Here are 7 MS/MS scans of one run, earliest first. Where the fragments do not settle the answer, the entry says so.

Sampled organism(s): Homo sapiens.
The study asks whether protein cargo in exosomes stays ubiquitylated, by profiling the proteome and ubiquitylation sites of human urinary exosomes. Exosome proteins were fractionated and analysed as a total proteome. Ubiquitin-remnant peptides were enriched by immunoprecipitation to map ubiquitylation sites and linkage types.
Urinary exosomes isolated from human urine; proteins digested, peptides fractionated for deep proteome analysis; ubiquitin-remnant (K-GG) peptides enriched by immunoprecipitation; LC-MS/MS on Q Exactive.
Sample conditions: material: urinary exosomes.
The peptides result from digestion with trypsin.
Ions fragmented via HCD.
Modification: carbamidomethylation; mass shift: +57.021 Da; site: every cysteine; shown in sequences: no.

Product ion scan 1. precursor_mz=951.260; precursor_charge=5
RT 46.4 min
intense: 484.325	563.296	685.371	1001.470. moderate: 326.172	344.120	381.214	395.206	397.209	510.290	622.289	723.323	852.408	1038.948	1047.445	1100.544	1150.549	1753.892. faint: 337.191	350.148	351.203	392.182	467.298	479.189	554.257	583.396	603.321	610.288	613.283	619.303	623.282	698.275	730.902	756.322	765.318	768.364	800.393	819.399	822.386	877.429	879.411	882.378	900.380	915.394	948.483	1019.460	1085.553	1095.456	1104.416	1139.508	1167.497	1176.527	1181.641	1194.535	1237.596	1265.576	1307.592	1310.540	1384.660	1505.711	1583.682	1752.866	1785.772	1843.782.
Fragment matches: y5 = 685.371, y6 = 800.393, y8 = 1001.470, y9 = 1100.544, y10 = 1237.596, y10²⁺ = 619.303, y11 = 1384.660, y15 = 1752.866, y30³⁺ = 1150.549, y6-NH3²⁺ = 392.182, y10-H2O²⁺ = 610.288, y14-H2O²⁺ = 819.399, b4-NH3 = 613.283, VEP internal = 326.172, PHD internal = 350.148, PHDE internal = 479.189
Best candidate: KWWEM(ox)KREIVGVVEPVPHDETYCDPASLFHVSNDYSFIR
How sure: tentative, 60%
Next best: -

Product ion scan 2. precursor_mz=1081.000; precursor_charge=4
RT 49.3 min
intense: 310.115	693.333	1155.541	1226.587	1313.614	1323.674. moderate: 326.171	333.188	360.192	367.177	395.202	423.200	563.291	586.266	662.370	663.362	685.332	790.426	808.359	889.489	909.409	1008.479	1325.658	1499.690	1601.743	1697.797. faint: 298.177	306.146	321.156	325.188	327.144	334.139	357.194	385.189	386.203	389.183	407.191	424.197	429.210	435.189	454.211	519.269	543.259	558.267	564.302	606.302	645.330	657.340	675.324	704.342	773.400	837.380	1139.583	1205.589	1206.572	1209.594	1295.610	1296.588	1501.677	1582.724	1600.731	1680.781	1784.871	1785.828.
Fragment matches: y5 = 662.370, y6 = 790.426, y7 = 889.489, y9 = 1139.583, y11 = 1323.674, b3 = 310.115, b4 = 423.200, b5 = 586.266, b6 = 685.332, y2-NH3 = 321.156, y5-NH3 = 645.330, y6-NH3 = 773.400, y10-NH3 = 1209.594, y27-NH3²⁺ = 1601.743, a4 = 395.202, a5 = 558.267, a6 = 657.340, IPS internal = 298.177, VQP internal = 325.188, AHNT internal = 424.197, PSSY internal = 435.189
Best candidate: GDHLYVLDTSGGEWWYAHNTTEMGYIPSSYVQPLNYR at M+1
How sure: tentative, 55%
Next best: GDHLYVLDTSGGEWWYAHN(deam)TTEMGYIPSSYVQPLNYR (doubtful, 35%)

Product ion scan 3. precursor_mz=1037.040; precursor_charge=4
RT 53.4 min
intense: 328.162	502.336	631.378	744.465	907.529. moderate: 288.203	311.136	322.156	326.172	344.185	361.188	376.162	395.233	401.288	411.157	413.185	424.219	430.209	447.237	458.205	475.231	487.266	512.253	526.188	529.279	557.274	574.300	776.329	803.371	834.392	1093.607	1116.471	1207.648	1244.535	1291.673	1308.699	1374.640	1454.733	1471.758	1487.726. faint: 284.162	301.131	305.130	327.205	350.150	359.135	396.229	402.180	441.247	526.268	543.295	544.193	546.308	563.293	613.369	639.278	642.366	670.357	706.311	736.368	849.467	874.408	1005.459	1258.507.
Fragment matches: y2 = 288.203, y3 = 401.288, y4 = 502.336, y5 = 631.378, y6 = 744.465, y7 = 907.529, y8 = 1093.607, y9 = 1207.648, y10 = 1308.699, y11 = 1471.758, b3 = 361.188, b4 = 475.231, b5 = 574.300, y5-H2O = 613.369, y10-NH3 = 1291.673, y11-NH3 = 1454.733, b4-NH3 = 458.205, b5-NH3 = 557.274, b6-NH3 = 670.357, a4 = 447.237, a5 = 546.308, NW internal = 301.131, WY-CO internal = 322.156, LET-H2O internal = 326.172, NVL internal = 327.205, NNV internal = 328.162, LET internal = 344.185, WY internal = 350.150, FNN internal = 376.162, TNW internal = 402.180, NNVL internal = 441.247
Best candidate: VFNNVLLQQTQHLDSHGEPTITSLYTNWYLETLLR at M+1
How sure: fairly confident, 85%
Next best: -
Modifications: none
Intensity explained: 68%

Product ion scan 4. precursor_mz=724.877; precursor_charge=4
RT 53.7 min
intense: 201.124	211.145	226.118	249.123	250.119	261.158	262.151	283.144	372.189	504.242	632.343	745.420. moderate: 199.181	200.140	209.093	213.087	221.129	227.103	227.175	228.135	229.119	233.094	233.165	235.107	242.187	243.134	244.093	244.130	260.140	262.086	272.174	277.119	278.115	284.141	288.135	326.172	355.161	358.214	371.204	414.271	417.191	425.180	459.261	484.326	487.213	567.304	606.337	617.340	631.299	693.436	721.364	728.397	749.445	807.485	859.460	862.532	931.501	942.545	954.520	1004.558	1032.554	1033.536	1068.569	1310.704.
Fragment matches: y2 = 261.158, y4 = 504.242, y5 = 632.343, y6 = 745.420, y7 = 931.501, y8 = 1032.554, b2 = 262.086, b5 = 631.299, b8 = 954.520, b9 = 1068.569, y2-NH3 = 244.130, y3-H2O = 371.204, y3-NH3 = 372.189, y4-NH3 = 487.213, y6-NH3 = 728.397, b5-CH4SO = 567.304, PLF internal = 358.214, NYF internal = 425.180, PLFT internal = 459.261
Best candidate: NM(ox)NVRPLLNYFEPLFTWLKDQNK
How sure: fairly confident, 90%
Next best: -
Modifications: oxidation on M2
Intensity explained: 32%

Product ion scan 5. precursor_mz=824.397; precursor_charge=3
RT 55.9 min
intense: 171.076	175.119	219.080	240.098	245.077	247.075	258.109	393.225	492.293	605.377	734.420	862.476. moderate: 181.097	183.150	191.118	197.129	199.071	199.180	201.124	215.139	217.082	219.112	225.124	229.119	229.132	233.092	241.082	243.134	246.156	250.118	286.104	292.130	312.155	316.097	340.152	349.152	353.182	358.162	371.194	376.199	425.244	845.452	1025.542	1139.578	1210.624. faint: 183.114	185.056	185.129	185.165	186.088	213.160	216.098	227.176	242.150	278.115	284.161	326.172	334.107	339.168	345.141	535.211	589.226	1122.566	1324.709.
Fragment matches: y1 = 175.119, y2 = 246.156, y3 = 393.225, y4 = 492.293, y5 = 605.377, y6 = 734.420, y7 = 862.476, y8 = 1025.542, y9 = 1139.578, y10 = 1210.624, b2 = 247.075, b3 = 334.107, y2-NH3 = 229.132, y3-NH3 = 376.199, y7-NH3 = 845.452, y9-NH3 = 1122.566, b3-H2O = 316.097, a2 = 219.080, LA internal = 185.129, IV-CO internal = 185.165, AN internal = 186.088, FA-CO internal = 191.118, SE-H2O internal = 199.071, IL-CO internal = 199.180, LD-CO internal = 201.124, IV internal = 213.160, EI-CO internal = 215.139, SE internal = 217.082, FA internal = 219.112, EI-H2O internal = 225.124, IL internal = 227.176, LD internal = 229.119, EQ-H2O internal = 240.098, QL internal = 242.150, EI internal = 243.134, DE internal = 245.077, NY-CO internal = 250.118, EQ internal = 258.109, NY internal = 278.115, YQ internal = 292.130, LDE-H2O internal = 340.152, SEQ internal = 345.141, ANY internal = 349.152, EQL-H2O internal = 353.182, LDE internal = 358.162, EQL internal = 371.194
Best candidate: DMSSEQLDEILANYQEIVFAR
How sure: confident, 99%
Next best: -
Modifications: none
Intensity explained: 80%

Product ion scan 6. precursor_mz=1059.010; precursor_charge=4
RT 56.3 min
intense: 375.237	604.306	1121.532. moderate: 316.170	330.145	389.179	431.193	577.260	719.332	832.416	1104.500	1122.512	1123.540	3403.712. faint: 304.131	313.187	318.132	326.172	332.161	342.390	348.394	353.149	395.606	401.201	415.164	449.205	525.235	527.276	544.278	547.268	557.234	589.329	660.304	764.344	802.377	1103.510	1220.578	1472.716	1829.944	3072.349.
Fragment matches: y3 = 375.237, y6 = 604.306, y7 = 719.332, y8 = 832.416, y11 = 1121.532, y12 = 1220.578, y21²⁺ = 1123.540, b3 = 316.170, y11-H2O = 1103.510, y11-NH3 = 1104.500, b10-H2O = 1122.512, STE internal = 318.132, QPY internal = 389.179, TPSY internal = 449.205, PSYTQ internal = 577.260
Best candidate: MALFQTPSYTQPYQGSSVTLSTEAFLYVGTMLDGGDLSR at M+1
How sure: doubtful, 30%
Next best: MALFQTPSYTQ(deam)PYQGSSVTLSTEAFLYVGTMLDGGDLSR (doubtful, 10%); MALFQTPSYTQPYQ(deam)GSSVTLSTEAFLYVGTMLDGGDLSR (doubtful, 10%); MALFQ(deam)TPSYTQPYQGSSVTLSTEAFLYVGTMLDGGDLSR (doubtful, 5%)

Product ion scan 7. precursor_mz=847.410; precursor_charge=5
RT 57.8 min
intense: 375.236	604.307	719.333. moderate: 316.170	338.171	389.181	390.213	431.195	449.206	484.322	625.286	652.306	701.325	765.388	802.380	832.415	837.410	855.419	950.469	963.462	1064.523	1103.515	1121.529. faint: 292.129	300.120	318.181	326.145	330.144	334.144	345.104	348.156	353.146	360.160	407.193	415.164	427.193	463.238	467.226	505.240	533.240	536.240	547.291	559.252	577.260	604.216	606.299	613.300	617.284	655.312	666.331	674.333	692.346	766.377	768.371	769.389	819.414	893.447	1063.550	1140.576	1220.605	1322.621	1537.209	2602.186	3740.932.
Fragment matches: y3 = 375.236, y6 = 604.307, y7 = 719.333, y8 = 832.415, y9 = 963.462, y11 = 1121.529, y12 = 1220.605, b3 = 316.170, b4 = 463.238, b6 = 692.346, y7-H2O = 701.325, y11-H2O = 1103.515, b6-H2O = 674.333, YQ internal = 292.129, PSY-H2O internal = 330.144, DGGD internal = 345.104, PSY internal = 348.156, MLD internal = 360.160, QPY internal = 389.181, TPSY internal = 449.206, PYQGS internal = 533.240, PSYTQ internal = 577.260
Best candidate: MALFQTPSYTQPYQGSSVTLSTEAFLYVGTMLDGGDLSR at M+1
How sure: tentative, 60%
Next best: MALFQTPSYTQ(deam)PYQGSSVTLSTEAFLYVGTMLDGGDLSR (doubtful, 15%); MALFQTPSYTQPYQ(deam)GSSVTLSTEAFLYVGTMLDGGDLSR (doubtful, 10%)